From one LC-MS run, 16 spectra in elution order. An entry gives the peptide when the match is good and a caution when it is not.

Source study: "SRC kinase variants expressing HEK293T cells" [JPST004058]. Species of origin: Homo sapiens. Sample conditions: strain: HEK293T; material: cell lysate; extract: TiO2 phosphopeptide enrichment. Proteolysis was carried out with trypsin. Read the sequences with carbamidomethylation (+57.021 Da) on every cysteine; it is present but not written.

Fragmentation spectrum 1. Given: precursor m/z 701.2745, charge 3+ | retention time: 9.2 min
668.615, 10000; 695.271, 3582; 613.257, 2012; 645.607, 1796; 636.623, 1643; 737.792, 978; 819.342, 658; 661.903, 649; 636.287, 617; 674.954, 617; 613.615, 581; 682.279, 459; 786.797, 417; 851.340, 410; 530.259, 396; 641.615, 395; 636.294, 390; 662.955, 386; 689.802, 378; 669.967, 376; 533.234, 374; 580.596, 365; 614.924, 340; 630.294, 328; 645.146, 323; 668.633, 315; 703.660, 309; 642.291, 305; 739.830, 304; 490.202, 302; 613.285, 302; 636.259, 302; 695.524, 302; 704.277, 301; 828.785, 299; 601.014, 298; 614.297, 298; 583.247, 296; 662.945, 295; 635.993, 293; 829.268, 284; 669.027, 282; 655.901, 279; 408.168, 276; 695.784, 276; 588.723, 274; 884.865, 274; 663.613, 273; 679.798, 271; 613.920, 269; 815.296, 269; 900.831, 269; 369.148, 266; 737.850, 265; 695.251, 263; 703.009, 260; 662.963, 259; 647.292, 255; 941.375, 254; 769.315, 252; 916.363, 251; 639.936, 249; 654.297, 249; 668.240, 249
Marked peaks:
y4	530.259
y12^2	819.342
y14^3 +AE	613.257
y15^3 +P	645.607
y5-98	613.285
b8-98	941.375
b10-98^2	583.247
b11-98^2	647.292
b12-98^2	737.792
precursor-98^3	668.615
precursor-18^3	695.271
Proposed peptide: S[+79.9663]PAECREEHSKT[+79.9663]PEER
Confidence in the match: likely
Other possibilities: S[+79.9663]PAECREEHS[+79.9663]KTPEER (long shot)
Same sequence; the site is what is uncertain.

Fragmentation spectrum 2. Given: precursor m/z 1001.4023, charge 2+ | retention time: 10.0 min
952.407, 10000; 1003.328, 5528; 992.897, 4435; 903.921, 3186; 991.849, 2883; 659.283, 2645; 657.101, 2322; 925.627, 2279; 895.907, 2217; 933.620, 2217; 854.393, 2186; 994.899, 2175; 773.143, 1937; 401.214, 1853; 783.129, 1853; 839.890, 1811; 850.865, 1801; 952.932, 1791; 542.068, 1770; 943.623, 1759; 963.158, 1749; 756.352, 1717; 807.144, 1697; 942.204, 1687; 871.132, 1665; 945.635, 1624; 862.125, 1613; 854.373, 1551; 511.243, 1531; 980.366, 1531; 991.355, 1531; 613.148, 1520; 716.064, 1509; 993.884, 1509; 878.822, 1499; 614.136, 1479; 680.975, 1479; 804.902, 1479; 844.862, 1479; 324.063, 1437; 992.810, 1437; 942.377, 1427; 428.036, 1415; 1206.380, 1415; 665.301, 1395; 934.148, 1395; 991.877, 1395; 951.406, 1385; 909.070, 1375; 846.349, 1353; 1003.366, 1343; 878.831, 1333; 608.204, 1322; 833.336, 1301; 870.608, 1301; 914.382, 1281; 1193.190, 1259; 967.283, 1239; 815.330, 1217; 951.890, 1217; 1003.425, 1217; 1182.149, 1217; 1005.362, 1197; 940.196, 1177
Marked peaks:
y3 +PER	401.214
y6 +QHS[+79.9663]	833.336
b6	665.301
y6-18	815.330
y14-98^2	844.862
precursor-98^2	952.407
precursor-17^2	992.897
Proposed peptide: NTPSQHS[+79.9663]HSIQHS[+79.9663]PER
Confidence in the match: toss-up
Other possibilities: NTPSQHSHS[+79.9663]IQHS[+79.9663]PER (long shot)
Same sequence; the site is what is uncertain.

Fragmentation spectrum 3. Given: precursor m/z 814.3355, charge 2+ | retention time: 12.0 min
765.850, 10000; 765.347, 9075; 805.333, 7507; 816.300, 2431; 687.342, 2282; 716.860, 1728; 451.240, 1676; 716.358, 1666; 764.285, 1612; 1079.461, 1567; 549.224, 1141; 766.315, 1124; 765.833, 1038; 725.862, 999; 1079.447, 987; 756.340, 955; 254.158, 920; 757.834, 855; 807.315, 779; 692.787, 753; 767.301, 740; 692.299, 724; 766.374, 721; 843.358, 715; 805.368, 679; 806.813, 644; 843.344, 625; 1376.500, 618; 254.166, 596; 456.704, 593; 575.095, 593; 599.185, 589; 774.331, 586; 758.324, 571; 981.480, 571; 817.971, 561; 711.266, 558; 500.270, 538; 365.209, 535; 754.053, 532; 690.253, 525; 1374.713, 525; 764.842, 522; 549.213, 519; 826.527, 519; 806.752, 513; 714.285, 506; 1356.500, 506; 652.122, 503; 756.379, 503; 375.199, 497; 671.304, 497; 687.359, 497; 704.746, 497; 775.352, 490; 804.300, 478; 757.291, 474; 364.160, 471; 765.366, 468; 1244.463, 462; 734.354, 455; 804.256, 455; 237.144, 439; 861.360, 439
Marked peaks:
y3 +AER	375.199
y6 +PSQ	687.342
y10	1079.447
b2 +RP	254.158
b4 +QS[+79.9663]	549.213
b7 +PGA	774.331
y10-98	981.480
y12-18	1356.500
b4-98	451.240
b7-17	757.291
b8-98	843.344
precursor-98^2	765.347
precursor-18^2	805.333
precursor-98^2 13C	765.850
Proposed peptide: RPQS[+79.9663]PGAS[+79.9663]PSQAER
Confidence in the match: very likely
Other possibilities: RPQS[+79.9663]PGASPS[+79.9663]QAER (long shot)
Same sequence; the site is what is uncertain.
Elemental formula: C59H100N22O28P2 | Bond coverage: 5 of 13 | Residues the ladder does not order: R1-P2, Q3-S4, P5-A7, P9-Q11, A12-R14

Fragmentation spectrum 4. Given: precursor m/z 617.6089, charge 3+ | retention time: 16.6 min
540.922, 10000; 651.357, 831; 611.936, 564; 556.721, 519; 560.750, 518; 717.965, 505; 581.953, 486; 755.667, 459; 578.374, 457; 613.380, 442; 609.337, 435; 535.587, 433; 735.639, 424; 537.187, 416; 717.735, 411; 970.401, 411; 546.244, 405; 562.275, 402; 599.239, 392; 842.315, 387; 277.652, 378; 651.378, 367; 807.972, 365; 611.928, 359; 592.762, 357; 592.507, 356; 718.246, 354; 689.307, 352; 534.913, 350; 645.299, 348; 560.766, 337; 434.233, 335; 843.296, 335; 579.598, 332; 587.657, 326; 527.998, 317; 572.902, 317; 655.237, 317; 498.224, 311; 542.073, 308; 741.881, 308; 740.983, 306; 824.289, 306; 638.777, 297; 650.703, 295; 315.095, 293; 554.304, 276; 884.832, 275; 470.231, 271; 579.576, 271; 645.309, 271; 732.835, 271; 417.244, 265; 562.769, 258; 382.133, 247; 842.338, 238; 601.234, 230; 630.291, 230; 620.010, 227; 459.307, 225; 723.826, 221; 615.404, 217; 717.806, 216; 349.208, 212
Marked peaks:
y3 +LER	417.244
y4 +H	554.304
y4^2	277.652
y5 +P	651.357
y12^3	540.922
b5	599.239
precursor-17^3	611.928
Proposed peptide: DDPRDETY[+79.9663]KPHLER
Confidence in the match: very likely
Elemental formula: C75H116N23O30P | Bond coverage: 5 of 13 | Residues the ladder does not order: P3-D5, E6-K9, L12-R14

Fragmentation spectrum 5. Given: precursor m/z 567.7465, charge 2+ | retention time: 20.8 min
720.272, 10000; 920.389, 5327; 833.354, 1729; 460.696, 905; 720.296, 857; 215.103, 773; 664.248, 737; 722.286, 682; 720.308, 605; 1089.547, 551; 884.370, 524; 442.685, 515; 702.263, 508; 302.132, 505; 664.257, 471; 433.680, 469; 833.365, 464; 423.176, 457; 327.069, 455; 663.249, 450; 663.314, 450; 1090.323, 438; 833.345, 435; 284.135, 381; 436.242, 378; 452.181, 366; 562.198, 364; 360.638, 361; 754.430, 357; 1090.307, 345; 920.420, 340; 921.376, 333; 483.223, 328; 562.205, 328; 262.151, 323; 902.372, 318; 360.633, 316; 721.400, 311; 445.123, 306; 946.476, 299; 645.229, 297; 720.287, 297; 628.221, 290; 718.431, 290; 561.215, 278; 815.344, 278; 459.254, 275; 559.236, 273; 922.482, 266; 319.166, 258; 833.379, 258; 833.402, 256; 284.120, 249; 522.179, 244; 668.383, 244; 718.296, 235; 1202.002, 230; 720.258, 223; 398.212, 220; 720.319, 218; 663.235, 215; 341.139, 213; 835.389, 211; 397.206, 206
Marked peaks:
y2 +SR	262.151
y4 +Y[+79.9663]G	562.205
y5 +T	663.249
y6 +G	720.272
y6^2	360.638
y7 +L	833.354
y8 +S	920.389
y8^2	460.696
b2 +DV	215.103
b3 +S	302.132
y6-18	702.263
y7-18	815.344
y8-18	902.372
y8-17^2	452.181
b3-18	284.120
b4-18	397.206
precursor-17^2	559.236
Proposed peptide: DVSLGTY[+79.9663]GSR
Confidence in the match: near certain
Elemental formula: C44H72N13O20P | Bond coverage: 6 of 9 | Residues the ladder does not order: D1-V2, Y7-G8, S9-R10

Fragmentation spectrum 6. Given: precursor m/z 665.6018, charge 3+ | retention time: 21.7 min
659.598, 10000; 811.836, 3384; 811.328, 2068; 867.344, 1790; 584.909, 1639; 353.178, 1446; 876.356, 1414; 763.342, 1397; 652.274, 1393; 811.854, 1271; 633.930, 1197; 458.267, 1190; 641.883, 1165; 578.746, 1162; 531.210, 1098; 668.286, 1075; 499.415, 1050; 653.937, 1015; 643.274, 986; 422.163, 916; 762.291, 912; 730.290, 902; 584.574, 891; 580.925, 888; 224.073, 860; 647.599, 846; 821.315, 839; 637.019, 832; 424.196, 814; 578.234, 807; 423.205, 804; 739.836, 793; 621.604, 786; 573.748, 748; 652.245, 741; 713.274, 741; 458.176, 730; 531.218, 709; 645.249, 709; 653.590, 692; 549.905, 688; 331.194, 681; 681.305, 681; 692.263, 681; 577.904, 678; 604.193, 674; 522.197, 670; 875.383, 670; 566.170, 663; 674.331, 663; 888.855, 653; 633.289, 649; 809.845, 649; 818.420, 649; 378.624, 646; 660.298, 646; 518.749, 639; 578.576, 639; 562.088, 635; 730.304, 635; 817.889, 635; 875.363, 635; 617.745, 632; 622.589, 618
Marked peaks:
y5	692.263
y6 +E	821.315
y14^3	622.589
b8^2	531.210
b10^2 +LE	652.274
y9-17^2	578.234
y13-18^2	888.855
b8-18^2	522.197
b9-18^2	578.746
b10-18^2	643.274
b12-18^2	730.304
precursor-18^3	659.598
Proposed peptide: EAEHLY[+79.9663]HTLESSY[+79.9663]QK
Confidence in the match: toss-up
Other possibilities: EAEHLY[+79.9663]HTLESS[+79.9663]YQK (long shot)
Same sequence; the site is what is uncertain.

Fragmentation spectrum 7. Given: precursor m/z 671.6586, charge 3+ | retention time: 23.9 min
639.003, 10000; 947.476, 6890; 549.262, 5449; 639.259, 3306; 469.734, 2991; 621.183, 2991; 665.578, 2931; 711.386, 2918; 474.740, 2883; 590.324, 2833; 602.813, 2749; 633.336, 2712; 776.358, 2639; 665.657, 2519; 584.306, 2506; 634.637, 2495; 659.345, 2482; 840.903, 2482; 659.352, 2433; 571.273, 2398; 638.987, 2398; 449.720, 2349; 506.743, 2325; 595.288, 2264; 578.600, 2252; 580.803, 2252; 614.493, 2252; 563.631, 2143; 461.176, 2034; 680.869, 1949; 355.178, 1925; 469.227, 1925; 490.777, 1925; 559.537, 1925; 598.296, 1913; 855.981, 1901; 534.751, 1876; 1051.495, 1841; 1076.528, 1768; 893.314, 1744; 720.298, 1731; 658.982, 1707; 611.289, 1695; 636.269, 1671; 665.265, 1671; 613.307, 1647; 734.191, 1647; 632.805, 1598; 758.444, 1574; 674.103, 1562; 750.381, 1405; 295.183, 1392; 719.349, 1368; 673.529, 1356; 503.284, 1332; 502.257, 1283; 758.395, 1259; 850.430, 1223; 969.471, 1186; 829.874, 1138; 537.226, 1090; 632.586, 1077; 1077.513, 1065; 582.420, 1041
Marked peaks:
y5	549.262
y8 +TSI	850.430
y9 +P	947.476
y10 +E	1076.528
y11^2 +K	602.813
y12^2 +L	659.352
b8^2	469.227
b11^2 +EPT	632.805
b6-98	598.296
b7-98	711.386
precursor-98^3	639.003
precursor-18^3	665.657
Proposed peptide: LSRGDS[+79.9663]LKEPTSIAESSR
Confidence in the match: toss-up
Other possibilities: LS[+79.9663]RGDSLKEPTSIAESSR (toss-up)
Same sequence; the site is what is uncertain.

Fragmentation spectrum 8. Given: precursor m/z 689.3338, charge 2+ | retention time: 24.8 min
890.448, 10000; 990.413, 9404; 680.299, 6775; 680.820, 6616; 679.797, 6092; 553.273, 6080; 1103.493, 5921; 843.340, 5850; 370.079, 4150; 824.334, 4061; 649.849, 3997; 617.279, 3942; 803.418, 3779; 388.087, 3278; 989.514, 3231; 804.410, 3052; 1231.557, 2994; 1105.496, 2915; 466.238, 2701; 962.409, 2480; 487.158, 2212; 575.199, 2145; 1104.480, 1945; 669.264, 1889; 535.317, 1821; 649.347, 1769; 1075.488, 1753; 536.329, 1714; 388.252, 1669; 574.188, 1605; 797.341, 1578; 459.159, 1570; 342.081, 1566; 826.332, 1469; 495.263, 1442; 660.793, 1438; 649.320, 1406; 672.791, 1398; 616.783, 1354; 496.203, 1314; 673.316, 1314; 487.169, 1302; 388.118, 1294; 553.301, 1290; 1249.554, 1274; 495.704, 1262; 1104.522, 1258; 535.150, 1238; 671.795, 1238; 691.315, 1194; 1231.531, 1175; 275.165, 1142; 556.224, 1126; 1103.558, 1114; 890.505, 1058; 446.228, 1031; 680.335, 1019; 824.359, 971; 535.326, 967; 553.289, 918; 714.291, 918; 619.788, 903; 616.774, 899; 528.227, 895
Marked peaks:
y3 +LQK	388.252
y4 +F	535.326
b5	714.291
b6 +E	843.340
b7 +F	990.413
b7^2	495.704
b8 +L	1103.493
b9 +Q	1231.557
y8-18	1104.480
a7	962.409
precursor-18^2	680.335
precursor-17^2	680.820
b7^2 13C	496.203
Proposed peptide: RVQSY[+79.9663]EFLQK
Confidence in the match: near certain
Elemental formula: C59H93N16O20P | Bond coverage: 5 of 9 | Residues the ladder does not order: R1-Y5

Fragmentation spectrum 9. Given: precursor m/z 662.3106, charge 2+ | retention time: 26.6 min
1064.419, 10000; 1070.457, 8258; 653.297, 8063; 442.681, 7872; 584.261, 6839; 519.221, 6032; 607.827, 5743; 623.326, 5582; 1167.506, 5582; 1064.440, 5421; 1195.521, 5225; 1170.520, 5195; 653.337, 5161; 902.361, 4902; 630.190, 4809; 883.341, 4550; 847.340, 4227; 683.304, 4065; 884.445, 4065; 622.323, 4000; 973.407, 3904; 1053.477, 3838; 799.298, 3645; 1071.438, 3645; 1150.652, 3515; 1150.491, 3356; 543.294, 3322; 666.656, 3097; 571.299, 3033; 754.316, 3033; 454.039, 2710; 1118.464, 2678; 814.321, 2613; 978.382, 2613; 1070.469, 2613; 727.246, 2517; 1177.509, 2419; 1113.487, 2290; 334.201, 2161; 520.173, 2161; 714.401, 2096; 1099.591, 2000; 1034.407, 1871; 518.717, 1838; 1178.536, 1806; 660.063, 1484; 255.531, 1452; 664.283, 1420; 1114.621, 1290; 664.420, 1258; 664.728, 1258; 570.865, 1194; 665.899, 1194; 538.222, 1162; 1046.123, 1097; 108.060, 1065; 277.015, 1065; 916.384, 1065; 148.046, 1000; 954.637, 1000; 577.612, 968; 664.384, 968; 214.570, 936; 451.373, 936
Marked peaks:
y6	916.384
y7 +G	973.407
y8 +P	1070.457
y9 +P	1167.506
y9^2	584.261
b5	571.299
b6 +Y[+79.9663]	814.321
b8 +SY	1064.419
b9 +L	1177.509
y9-17	1150.491
b7-18	883.341
precursor-18^2	653.297
Proposed peptide: RPPGYY[+79.9663]SYLK
Confidence in the match: very likely
Elemental formula: C60H87N14O18P | Bond coverage: 8 of 9 | Residues the ladder does not order: S7-Y8

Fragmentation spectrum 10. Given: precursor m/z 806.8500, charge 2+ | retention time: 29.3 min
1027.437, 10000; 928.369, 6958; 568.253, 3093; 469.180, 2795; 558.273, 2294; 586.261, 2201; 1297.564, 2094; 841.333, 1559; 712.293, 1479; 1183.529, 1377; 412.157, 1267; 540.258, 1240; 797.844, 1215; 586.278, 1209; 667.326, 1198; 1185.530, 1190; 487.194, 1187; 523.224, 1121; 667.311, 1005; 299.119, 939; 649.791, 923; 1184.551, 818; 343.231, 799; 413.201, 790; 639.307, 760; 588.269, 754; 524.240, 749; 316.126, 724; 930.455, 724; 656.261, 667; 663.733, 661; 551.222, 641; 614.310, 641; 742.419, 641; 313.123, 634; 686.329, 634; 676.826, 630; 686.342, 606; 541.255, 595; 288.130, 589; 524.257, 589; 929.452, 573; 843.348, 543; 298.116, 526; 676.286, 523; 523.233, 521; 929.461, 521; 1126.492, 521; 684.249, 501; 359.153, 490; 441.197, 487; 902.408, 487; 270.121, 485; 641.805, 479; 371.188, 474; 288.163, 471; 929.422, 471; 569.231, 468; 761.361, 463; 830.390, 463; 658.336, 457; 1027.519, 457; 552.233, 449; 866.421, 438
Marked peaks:
y3 +PVK	343.231
y6 +SDS[+79.9663]	712.293
y7 +E	841.333
y8 +S	928.369
y9 +V	1027.437
y10 +V	1126.492
y11 +G	1183.529
y12 +N	1297.564
b2 +EW	316.126
b4 +NG	487.194
b5 +V	586.261
y6-98	614.310
y8-98	830.390
y9-98	929.461
b2-18	298.116
b3-18	412.157
b4-18	469.180
b5-18	568.253
b5-17	569.231
b6-18	667.326
a2	288.130
precursor-18^2	797.844
Proposed peptide: EWNGVVSESDS[+79.9663]PVK
Confidence in the match: very likely
Other possibilities: EWNGVVSES[+79.9663]DSPVK (long shot)
Same sequence; the site is what is uncertain.
Elemental formula: C66H102N17O28P | Bond coverage: 8 of 13 | Residues the ladder does not order: E1-W2, S9-S11, P12-K14

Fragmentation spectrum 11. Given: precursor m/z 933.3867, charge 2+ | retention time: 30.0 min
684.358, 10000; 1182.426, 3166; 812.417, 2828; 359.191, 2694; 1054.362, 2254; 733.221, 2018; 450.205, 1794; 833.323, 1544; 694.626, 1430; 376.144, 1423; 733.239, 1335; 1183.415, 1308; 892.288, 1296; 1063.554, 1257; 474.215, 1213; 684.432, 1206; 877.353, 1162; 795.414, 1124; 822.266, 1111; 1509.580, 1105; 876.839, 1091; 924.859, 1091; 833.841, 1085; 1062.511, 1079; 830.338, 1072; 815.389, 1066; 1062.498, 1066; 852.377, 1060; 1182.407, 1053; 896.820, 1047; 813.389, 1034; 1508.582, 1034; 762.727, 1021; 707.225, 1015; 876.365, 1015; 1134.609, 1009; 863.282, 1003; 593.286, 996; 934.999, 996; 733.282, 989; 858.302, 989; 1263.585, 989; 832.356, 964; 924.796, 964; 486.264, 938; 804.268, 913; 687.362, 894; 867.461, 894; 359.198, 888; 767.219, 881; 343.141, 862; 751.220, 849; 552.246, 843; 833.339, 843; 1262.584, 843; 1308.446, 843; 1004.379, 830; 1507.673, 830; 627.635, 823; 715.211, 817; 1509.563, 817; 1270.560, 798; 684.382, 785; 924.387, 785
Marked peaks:
y3 +PDK	359.191
y4 +D	474.215
y6 +PL	684.358
y7 +Q	812.417
y9 +SY	1062.511
y11 +EA	1262.584
y13^2 +CY[+79.9663]	833.323
y14^2 +S	876.839
b5	733.221
b6 +A	804.268
b8 +SY	1054.362
b9 +Q	1182.426
b3-18	343.141
b5-18	715.211
precursor-18^2	924.387
precursor-17^2	924.859
y11 13C	1263.585
Proposed peptide: ISCY[+79.9663]EASYQPLDPDK
Confidence in the match: near certain
Elemental formula: C78H117N18O31PS | Bond coverage: 9 of 14 | Residues the ladder does not order: C3-Y4, S7-Y8, P10-L11, P13-K15

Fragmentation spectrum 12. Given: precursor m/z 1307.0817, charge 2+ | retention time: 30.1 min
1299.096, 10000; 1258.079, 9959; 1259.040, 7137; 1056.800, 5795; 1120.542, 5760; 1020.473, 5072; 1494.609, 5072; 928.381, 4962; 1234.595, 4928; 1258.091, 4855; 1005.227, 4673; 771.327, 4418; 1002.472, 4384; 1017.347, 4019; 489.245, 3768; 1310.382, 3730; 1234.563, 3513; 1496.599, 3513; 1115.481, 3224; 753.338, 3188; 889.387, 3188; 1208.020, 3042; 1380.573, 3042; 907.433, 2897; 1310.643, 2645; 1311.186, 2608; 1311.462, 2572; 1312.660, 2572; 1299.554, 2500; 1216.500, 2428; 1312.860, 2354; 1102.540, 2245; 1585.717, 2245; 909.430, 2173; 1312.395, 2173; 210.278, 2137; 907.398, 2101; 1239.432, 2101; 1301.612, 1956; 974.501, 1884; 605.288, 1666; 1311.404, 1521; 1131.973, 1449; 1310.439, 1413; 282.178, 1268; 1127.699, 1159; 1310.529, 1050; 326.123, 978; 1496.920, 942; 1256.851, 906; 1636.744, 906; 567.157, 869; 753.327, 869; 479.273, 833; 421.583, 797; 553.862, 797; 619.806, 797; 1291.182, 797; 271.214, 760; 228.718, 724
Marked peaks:
y7	753.327
y11	1115.481
y12 +T	1216.500
y14 +DY	1494.609
b10	907.398
b11 +L	1020.473
b13 +VD	1234.595
b16 +YTS	1585.717
b10-18	889.387
b11-18	1002.472
precursor-98^2	1258.091
Proposed peptide: VTGTEGSSSTLVDYTSTSSTGGS[+79.9663]PVR
Confidence in the match: likely
Other possibilities: VTGTEGSSSTLVDYTSTSST[+79.9663]GGSPVR (long shot); VTGTEGSSSTLVDYTSTSS[+79.9663]TGGSPVR (long shot)
Same sequence; the site is what is uncertain.

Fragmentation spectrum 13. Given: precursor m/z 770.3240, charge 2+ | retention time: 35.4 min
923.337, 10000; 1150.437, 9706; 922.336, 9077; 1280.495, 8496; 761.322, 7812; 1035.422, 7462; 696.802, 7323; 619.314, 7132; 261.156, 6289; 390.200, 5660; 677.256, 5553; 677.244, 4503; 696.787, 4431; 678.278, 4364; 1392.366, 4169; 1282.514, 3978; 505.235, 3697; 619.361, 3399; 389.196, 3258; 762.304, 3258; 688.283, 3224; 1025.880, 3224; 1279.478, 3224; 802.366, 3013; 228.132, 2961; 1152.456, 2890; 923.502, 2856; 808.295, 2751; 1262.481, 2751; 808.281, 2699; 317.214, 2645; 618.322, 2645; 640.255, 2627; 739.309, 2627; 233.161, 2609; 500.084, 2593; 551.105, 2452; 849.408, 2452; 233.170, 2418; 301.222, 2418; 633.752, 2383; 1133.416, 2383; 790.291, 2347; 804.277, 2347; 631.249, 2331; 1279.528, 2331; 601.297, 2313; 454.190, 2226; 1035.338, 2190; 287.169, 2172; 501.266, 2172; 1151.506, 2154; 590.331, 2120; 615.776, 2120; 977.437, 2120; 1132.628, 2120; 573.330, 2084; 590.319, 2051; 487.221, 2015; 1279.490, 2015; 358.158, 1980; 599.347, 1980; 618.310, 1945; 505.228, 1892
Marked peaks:
y5	677.256
y6 +M	808.295
y7 +N	922.336
y8 +L	1035.422
y9 +D	1150.437
y10 +E	1279.490
y10^2	640.255
y11^2 +I	696.787
b2 +FI	261.156
b3 +E	390.200
b4 +D	505.228
b5 +L	618.310
y3-18	287.169
y6-18	790.291
y9-17	1133.416
y10-17	1262.481
y10-18^2	631.249
y11-17^2	688.283
b4-18	487.221
a2	233.161
a5	590.319
precursor-18^2	761.322
int. IED	358.158
y7 13C	923.337
Proposed peptide: FIEDLNMY[+79.9663]EASK
Confidence in the match: near certain
Elemental formula: C65H99N14O25PS | Bond coverage: 7 of 11 | Residues the ladder does not order: Y8-K12

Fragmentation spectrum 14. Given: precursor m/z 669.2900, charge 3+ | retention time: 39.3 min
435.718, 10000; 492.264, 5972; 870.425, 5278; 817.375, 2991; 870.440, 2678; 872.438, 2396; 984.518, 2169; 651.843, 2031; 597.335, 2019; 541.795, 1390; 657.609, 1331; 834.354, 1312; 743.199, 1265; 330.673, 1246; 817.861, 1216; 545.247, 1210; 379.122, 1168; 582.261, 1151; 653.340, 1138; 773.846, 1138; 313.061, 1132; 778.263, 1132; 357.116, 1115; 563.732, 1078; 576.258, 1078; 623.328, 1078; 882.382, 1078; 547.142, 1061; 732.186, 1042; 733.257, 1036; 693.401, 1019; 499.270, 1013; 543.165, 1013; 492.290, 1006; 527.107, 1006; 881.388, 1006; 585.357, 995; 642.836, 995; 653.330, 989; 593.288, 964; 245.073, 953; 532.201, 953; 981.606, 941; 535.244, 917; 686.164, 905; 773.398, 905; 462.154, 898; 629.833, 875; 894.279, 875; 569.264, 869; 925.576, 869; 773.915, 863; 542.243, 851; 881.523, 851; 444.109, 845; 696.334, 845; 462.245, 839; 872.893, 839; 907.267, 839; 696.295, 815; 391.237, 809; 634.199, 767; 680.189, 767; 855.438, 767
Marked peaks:
y3 +MLK	391.237
y7	870.425
y7^2	435.718
y8^2 +L	492.264
y9^2 +V	541.795
y10^2 +Y	623.328
y11^2 +G	651.843
y14^2 +ESY[+79.9663]	881.388
b2 +ED	245.073
y14-17^2	872.893
b5-18	686.164
b6-18	743.199
int. LPNH	462.245
Proposed peptide: EDESY[+79.9663]GYVLPNHMMLK
Confidence in the match: toss-up
Other possibilities: EDES[+79.9663]YGYVLPNHMMLK (long shot)
Same sequence; the site is what is uncertain.

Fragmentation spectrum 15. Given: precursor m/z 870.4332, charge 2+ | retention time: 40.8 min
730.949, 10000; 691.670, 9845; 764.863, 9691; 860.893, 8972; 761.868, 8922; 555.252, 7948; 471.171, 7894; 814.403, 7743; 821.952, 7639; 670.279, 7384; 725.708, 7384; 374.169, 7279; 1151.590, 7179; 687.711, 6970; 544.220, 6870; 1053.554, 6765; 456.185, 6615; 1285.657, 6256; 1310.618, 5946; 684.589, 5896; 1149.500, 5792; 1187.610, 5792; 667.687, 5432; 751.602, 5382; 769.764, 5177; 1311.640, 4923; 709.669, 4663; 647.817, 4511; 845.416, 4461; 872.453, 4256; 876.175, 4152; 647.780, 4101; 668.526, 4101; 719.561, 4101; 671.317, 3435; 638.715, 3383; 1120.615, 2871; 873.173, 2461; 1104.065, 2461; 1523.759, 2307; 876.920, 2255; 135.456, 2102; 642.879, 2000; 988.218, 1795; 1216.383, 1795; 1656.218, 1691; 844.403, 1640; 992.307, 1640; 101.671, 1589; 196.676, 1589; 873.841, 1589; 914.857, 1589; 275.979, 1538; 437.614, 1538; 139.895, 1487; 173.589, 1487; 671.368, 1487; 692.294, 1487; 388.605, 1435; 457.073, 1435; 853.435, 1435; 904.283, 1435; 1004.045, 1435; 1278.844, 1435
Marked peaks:
y7	844.403
b3 +LVY[+79.9663]	456.185
b4 +V	555.252
b5 +D	670.279
b10	1310.618
b12^2 +PD	761.868
y9-17	1053.554
Proposed peptide: LVY[+79.9663]VDLLREEPDAK
Confidence in the match: very likely
Elemental formula: C75H123N18O27P | Bond coverage: 6 of 13 | Residues the ladder does not order: L1-Y3, R8-E10, P11-D12, A13-K14

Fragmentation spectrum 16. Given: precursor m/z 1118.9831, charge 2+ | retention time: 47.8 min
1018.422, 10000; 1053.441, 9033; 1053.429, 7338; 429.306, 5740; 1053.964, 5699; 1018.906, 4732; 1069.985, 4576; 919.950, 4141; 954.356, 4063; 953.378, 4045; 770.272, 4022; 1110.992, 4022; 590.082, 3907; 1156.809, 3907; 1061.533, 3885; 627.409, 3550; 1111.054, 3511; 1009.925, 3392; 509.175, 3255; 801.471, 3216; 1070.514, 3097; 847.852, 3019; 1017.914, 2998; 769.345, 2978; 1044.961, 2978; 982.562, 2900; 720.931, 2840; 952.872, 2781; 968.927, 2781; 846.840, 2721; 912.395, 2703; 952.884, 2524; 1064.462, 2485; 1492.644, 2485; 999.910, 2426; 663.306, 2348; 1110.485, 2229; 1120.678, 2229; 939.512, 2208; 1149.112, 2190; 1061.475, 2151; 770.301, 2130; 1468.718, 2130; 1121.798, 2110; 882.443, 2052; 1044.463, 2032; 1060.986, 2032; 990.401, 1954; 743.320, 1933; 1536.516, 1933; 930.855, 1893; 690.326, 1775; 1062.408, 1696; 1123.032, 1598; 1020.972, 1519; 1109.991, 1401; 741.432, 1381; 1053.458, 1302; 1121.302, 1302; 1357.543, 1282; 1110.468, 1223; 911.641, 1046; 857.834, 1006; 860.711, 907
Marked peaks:
y4	429.306
y6 +PT	627.409
y8 +SS	801.471
b7	770.272
b9 +PS	954.356
b19^2	1017.914
b20^2 +A	1053.441
b5-18	509.175
b8-98	769.345
b18-98^2	912.395
b18-17^2	952.872
b19-98^2	968.927
precursor-98^2	1069.985
precursor-18^2	1109.991
precursor-17^2	1110.468
b18-17^2 13C	953.378
precursor-18^2 13C	1110.485
precursor-18^2 13C2	1110.992
Proposed peptide: KGSSS[+79.9663]NEPSS[+79.9663]DSLSSPTLLAL
Confidence in the match: long shot
Other possibilities: KGS[+79.9663]SSNEPSS[+79.9663]DSLSSPTLLAL (long shot); KGSS[+79.9663]SNEPSS[+79.9663]DSLSSPTLLAL (long shot); KGSSS[+79.9663]NEPSSDS[+79.9663]LSSPTLLAL (long shot)
Same sequence; the site is what is uncertain.